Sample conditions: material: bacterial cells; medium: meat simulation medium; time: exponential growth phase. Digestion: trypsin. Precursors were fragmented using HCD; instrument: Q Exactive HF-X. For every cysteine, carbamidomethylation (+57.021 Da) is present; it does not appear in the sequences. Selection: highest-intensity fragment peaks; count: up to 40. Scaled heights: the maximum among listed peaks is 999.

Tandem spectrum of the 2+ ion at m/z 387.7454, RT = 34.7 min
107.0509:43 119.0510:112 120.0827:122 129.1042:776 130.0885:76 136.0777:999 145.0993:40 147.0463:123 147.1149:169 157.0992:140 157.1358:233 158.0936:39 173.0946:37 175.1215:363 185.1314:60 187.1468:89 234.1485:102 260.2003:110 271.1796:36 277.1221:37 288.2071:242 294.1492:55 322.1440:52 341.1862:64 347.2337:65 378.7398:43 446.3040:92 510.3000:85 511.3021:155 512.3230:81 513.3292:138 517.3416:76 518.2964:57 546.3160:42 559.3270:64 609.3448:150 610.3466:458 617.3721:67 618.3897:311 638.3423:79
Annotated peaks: 129.1042 (a2), 130.0885 (y1-NH3), 147.1149 (y1), 157.0992 (b2), 260.2003 (y2), 378.7398 (precursor-H2O++), 446.3040 (y4), 517.3416 (y5), 618.3897 (y6)
Hits: {"GVTASVLK": 0.99}
Elemental formula: C34H63N9O11; Theoretical neutral mass: 773.4647 Da; Mass error: +14.9 ppm; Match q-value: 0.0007; Neutral mass: 773.476 Da; Residues the ladder does not order: G1-V2, S5-V6